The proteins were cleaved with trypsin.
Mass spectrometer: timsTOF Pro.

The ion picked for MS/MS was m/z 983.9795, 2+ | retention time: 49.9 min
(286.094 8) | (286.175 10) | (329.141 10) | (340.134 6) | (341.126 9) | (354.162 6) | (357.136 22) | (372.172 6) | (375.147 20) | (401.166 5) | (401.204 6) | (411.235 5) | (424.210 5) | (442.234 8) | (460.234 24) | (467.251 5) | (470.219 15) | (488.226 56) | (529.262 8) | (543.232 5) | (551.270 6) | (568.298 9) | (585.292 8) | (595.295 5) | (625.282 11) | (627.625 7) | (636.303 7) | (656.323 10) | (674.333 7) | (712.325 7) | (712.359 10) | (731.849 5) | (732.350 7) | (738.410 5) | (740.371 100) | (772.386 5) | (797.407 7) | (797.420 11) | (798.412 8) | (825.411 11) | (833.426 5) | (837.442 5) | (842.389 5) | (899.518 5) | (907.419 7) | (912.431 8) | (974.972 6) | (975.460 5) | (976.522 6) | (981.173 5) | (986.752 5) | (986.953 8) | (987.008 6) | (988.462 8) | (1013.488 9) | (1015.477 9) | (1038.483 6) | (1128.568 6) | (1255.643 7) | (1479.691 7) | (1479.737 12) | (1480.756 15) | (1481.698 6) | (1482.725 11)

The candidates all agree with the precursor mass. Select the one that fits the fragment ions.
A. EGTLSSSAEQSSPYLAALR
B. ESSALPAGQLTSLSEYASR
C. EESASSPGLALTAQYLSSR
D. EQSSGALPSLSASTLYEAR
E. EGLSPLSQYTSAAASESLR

(B)

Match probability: 0.99
Peaks accounted for: 740.371 (y14²⁺), 488.226 (b5), 357.136 (b4-H2O), 375.147 (b4), 470.219 (b5-H2O), 1479.737 (y14), 625.282 (y5), 825.411 (y7), 656.323 (b7), 1013.488 (y9), 585.292 (b6), 912.431 (y8), 732.350 (y14-NH3²⁺ isotope), 1255.643 (b13), 712.325 (y6), 974.972 (p-H2O²⁺), 731.849 (y14-NH3²⁺), 975.460 (p-NH3²⁺)